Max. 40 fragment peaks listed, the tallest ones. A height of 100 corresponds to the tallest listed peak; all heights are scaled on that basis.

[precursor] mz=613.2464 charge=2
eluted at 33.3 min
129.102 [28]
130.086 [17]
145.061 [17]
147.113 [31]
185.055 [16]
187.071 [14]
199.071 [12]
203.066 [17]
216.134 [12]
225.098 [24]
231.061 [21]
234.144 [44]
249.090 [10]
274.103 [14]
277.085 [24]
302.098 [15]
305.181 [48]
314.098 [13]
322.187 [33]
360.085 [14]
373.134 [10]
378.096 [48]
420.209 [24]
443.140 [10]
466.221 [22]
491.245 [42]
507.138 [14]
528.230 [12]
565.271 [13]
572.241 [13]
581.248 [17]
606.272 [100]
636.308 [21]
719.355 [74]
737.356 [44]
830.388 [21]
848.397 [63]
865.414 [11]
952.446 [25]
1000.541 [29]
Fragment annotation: y1 +K at 147.113, y2 +S at 234.144, y3 +A at 305.181, y4 +D at 420.209, y5 +A at 491.245, y6 +D at 606.272, y7 +I at 719.355, y8 +E at 848.397, b2 +DD at 231.061, b3 +M[+15.9949] at 378.096, b4 +E at 507.138, y1-H2O at 129.102, y1-NH3 at 130.086, y2-H2O at 216.134, y8-H2O at 830.388, b3-CH4SO at 314.098, b3-H2O at 360.085, b4-CH4SO at 443.140, a2 at 203.066, prec-CH4SO++ at 581.248, internal DA at 187.071, internal M[+15.9949]E-CO at 249.090, internal DAS at 274.103, internal M[+15.9949]E at 277.085, internal DAD at 302.098, internal DADA at 373.134
Proposed peptide: DDM[+15.9949]EIDADASK (confident)
Modifications: oxidation on M3
Formula: C47H76N12O24S
Calculated mass: 1224.4816 Da
Error: -2.7 ppm
Cleavages seen: 9 of 10
Observed mass: 1224.478 Da
Stretches of unproven order: none

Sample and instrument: This one is from Marchantia polymorpha. enzyme=trypsin. Which instrument and fragmentation? Orbitrap Exploris 480 and HCD.